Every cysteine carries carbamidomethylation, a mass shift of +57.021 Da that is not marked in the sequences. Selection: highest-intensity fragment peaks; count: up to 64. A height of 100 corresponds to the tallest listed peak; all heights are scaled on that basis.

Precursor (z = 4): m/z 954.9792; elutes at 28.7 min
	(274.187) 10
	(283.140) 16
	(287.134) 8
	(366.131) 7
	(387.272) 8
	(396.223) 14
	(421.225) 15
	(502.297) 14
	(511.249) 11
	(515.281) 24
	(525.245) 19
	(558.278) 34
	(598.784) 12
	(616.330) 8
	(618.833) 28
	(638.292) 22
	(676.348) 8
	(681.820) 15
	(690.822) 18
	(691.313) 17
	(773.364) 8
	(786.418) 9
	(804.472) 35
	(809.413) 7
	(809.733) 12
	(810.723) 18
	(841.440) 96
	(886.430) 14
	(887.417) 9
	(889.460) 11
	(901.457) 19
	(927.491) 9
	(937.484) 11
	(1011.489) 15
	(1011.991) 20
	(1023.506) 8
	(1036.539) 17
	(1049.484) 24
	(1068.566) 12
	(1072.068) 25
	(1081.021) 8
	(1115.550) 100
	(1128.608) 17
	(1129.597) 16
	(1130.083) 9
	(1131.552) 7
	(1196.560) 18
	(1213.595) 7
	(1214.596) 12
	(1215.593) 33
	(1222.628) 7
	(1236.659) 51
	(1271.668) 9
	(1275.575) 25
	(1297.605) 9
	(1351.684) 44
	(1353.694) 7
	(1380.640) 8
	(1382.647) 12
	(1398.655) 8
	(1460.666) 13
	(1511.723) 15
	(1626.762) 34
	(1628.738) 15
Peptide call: VLLHNNLPGLESQGGKVDAEALTGQCPECQVDLVR (90%)
Molecular formula: C161H266N48O55S2
Calculated monoisotopic mass: 3815.8935 Da
Matched intensity: 36%
Cleavages seen: 11 of 34
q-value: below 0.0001
Stretches of unproven order: V1-L7, P8-E20, G24-Q25, P27-E28, C29-V31, V34-R35
Assigned peaks: 274.187 = y2; 287.134 = internal TGQ; 387.272 = y3; 502.297 = y4; 558.278 = y9++; 638.292 = y10++; 786.418 = b23+++; 804.472 = b7; 889.460 = y7; 901.457 = b26+++; 927.491 = b18-H2O++; 1036.539 = b20++; 1072.068 = b21++; 1115.550 = y9; 1128.608 = b22++; 1271.668 = b25++; 1275.575 = y10; 1351.684 = b26++; 1460.666 = y12
Probable co-eluting peptide: RAVEMNANYFTTIDPANLPQTPAEAK (3+, m/z 954.81): 515.281 = y5; 616.330 = y6; 841.440 = y8; 1049.484 = b9; 1068.566 = y10; 1236.659 = y12; 1297.605 = b11; 1398.655 = b12; 1511.723 = b13; 1626.762 = b14

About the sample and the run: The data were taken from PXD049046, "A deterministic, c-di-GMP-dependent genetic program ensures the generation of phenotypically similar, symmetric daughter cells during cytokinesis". Organism of origin: Myxococcus xanthus. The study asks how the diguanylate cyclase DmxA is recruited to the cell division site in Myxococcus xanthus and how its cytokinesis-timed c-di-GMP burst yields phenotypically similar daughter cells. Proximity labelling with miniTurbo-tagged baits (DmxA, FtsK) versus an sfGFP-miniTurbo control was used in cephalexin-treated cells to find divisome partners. Experimental condition: material: cells; treatment: biotin 100 µM and cephalexin 35 µg/ml; time: 4 h; medium: 1% CTT liquid medium; extract: streptavidin enrichment of biotinylated proteins, on-bead tryptic digest. The enzyme used for digestion was trypsin. Spectra from Orbitrap Exploris 480, fragmentation method HCD.